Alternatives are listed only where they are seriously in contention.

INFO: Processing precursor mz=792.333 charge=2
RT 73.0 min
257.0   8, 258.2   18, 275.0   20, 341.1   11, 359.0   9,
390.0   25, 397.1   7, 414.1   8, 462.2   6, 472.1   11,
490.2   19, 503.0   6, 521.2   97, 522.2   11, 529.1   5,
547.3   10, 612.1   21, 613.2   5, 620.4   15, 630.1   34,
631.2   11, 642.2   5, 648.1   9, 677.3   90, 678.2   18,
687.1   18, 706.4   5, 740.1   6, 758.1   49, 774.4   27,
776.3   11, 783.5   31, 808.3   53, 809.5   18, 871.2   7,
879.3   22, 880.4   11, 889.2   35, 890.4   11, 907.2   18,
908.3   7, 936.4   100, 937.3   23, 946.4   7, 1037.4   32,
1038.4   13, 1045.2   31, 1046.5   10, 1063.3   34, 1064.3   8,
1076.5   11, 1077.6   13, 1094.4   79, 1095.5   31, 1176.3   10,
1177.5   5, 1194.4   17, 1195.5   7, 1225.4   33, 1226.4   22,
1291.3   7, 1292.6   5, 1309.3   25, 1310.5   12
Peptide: GDGEMGTGAMGVMDQK
Chance of being right: 0.99
Modified residues: none
Elemental formula: C61H102N18O25S3
Calculated mass: 1582.6426 Da
Matched intensity: 86%
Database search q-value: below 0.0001
Source protein: Fe(2+) transporter FeoB (feoB, Q8XED4)
Position in protein: 642-657
Taxon: Escherichia coli
Measured neutral mass: 1582.651 Da
Residues the ladder does not order: G1-D2, G3-E4, G11-V12, Q15-K16
Identified fragments: 275.0 = y(2), 390.0 = y(3), 521.2 = y(4), 677.3 = y(6), 808.3 = y(7), 879.3 = y(8), 936.4 = y(9), 1037.4 = y(10), 1094.4 = y(11), 1225.4 = y(12), 706.4 = y(14)^2, 359.0 = b(4), 490.2 = b(5), 648.1 = b(7), 776.3 = b(9), 907.2 = b(10), 1063.3 = b(12), 1194.4 = b(13), 1309.3 = b(14), 258.2 = y(2)-NH3, 1076.5 = y(11)-H2O, 341.1 = b(4)-H2O, 472.1 = b(5)-H2O, 529.1 = b(6)-H2O, 630.1 = b(7)-H2O, 687.1 = b(8)-H2O, 758.1 = b(9)-H2O, 889.2 = b(10)-H2O, 946.4 = b(11)-H2O, 1045.2 = b(12)-H2O, 1176.3 = b(13)-H2O, 1291.3 = b(14)-H2O, 462.2 = a(5), 783.5 = prec-H2O^2, 522.2 = y(4) M+1, 631.2 = b(7)-H2O M+1, 678.2 = y(6) M+1, 880.4 = y(8) M+1, 890.4 = b(10)-H2O M+1, 908.3 = b(10) M+1, 937.3 = y(9) M+1, 1038.4 = y(10) M+1, 1064.3 = b(12) M+1, 1095.5 = y(11) M+1, 1177.5 = b(13)-H2O M+1, 1195.5 = b(13) M+1, 1226.4 = y(12) M+1

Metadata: The analysed material came from Escherichia coli. The study compares the proteome of Escherichia coli in exponential growth in LB with cells that were suddenly shifted to carbon-free M9 salts for 4 hours. Each condition has two biological replicates, analysed label-free. Cells lysed in urea/SDS with bead beating, reduced, alkylated, S-trap trypsin digestion, C18 desalting; nano reversed-phase C18 LC, 150 min gradient, LTQ Orbitrap Elite data-dependent top-20 CID. Experimental condition: material: cells. The protein sample was treated with trypsin for digestion. The spectra come from LTQ Orbitrap Elite, and fragmentation was by CID. Fragment masses are of low resolution, good to about 0.5 m/z.